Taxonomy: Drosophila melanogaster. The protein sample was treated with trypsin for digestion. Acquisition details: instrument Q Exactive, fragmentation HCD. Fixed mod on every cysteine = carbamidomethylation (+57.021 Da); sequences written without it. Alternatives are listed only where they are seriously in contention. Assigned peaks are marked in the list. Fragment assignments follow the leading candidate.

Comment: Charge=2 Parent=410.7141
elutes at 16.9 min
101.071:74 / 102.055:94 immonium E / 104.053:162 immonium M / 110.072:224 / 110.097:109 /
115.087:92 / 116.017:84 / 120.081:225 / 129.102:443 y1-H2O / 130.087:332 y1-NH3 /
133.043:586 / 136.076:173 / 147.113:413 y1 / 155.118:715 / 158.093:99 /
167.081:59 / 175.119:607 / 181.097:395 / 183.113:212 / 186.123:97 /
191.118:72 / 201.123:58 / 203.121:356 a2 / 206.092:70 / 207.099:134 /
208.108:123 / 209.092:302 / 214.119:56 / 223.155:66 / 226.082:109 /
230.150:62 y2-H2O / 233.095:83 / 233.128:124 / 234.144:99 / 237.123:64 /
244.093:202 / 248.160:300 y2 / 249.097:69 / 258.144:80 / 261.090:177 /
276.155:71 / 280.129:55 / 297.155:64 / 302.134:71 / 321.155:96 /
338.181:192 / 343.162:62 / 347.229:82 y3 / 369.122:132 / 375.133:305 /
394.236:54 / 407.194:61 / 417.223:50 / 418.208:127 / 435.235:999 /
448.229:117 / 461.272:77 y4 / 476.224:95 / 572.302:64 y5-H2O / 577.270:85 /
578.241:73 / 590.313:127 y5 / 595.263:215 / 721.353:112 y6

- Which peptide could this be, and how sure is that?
  VMENVTK
Confidence in the match: near certain